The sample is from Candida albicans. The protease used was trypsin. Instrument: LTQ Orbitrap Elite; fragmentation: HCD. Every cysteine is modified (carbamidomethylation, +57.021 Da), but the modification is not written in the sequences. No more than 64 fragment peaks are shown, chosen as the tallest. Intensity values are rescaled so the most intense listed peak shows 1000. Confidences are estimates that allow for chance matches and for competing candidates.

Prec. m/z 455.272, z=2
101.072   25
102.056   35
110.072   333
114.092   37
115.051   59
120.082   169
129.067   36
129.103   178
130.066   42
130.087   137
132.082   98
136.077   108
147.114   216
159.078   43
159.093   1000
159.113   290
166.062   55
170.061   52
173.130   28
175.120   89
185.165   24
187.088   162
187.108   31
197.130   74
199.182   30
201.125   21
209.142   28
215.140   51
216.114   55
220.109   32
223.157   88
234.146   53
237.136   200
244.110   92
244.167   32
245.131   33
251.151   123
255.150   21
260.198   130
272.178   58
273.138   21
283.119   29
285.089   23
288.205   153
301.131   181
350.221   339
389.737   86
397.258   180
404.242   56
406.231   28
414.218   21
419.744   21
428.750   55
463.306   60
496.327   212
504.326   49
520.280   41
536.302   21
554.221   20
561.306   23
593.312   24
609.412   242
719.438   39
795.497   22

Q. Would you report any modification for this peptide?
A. No modifications to list.

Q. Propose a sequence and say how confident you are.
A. GGWIVHIK (confidence 99%)

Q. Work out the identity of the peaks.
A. 110.072 is H immonium; 115.051 is b2; 129.103 is y1-18; 130.087 is y1-17; 147.114 is y1; 159.093 is W immonium; 209.142 is internal VH-28; 216.114 is internal GW-28; 223.157 is internal HI-28; 237.136 is internal VH; 244.110 is internal GW; 251.151 is internal HI; 260.198 is y2; 273.138 is a3; 283.119 is b3-18; 301.131 is b3; 350.221 is internal IVH; 389.737 is y6-17^2; 397.258 is y3; 414.218 is b4; 463.306 is internal IVHI; 496.327 is y4; 536.302 is internal WIVH; 609.412 is y5; 795.497 is y6